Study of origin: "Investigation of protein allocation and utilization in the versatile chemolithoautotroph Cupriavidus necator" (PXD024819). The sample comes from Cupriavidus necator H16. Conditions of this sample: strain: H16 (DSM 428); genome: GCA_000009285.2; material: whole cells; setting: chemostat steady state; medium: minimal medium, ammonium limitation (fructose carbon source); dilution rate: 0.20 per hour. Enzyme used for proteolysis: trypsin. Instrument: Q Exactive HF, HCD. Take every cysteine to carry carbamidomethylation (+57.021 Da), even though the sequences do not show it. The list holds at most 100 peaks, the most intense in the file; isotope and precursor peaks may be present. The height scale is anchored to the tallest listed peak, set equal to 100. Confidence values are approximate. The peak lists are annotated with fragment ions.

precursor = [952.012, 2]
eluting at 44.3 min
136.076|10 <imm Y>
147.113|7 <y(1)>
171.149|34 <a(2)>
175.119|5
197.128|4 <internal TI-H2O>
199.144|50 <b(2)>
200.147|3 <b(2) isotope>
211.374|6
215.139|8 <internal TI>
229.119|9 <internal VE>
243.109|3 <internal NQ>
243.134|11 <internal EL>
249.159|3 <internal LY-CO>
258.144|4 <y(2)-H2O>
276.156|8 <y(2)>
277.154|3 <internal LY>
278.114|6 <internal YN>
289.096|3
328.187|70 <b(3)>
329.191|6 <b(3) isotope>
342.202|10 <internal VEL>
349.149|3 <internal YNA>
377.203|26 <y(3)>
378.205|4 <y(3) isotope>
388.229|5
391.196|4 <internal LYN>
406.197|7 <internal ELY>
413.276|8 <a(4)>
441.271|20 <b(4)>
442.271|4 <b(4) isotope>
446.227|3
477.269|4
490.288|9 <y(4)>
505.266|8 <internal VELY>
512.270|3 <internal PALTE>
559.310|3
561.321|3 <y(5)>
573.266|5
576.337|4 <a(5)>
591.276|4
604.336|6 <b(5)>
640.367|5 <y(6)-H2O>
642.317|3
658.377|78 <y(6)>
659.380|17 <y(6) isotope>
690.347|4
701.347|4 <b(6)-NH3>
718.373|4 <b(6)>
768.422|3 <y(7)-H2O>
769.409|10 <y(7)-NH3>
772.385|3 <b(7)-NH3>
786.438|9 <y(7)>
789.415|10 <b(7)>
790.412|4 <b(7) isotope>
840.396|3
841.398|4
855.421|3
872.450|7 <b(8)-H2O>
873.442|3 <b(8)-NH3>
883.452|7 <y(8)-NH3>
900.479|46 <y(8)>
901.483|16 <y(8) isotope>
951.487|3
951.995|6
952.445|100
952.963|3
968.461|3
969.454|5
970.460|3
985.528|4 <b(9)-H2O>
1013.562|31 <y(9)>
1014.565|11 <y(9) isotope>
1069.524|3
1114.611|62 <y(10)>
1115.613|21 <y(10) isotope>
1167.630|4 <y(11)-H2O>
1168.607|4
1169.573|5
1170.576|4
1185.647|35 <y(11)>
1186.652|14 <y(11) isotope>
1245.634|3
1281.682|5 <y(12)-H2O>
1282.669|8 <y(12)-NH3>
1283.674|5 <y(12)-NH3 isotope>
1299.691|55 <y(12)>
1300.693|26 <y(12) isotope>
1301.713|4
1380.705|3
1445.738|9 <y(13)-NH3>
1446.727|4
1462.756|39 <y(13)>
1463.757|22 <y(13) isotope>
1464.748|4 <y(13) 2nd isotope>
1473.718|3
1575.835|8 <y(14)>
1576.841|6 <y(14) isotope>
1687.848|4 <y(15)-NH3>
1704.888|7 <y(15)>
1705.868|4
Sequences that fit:
* VVELYNATINQPALTEK (0.99)
Mods: none
Bond coverage: 15 of 16
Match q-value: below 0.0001
Protein match: Amidohydrolase (abgB, Q0KBN3)
Location: 352-368
Precursor neutral mass: 1902.009 Da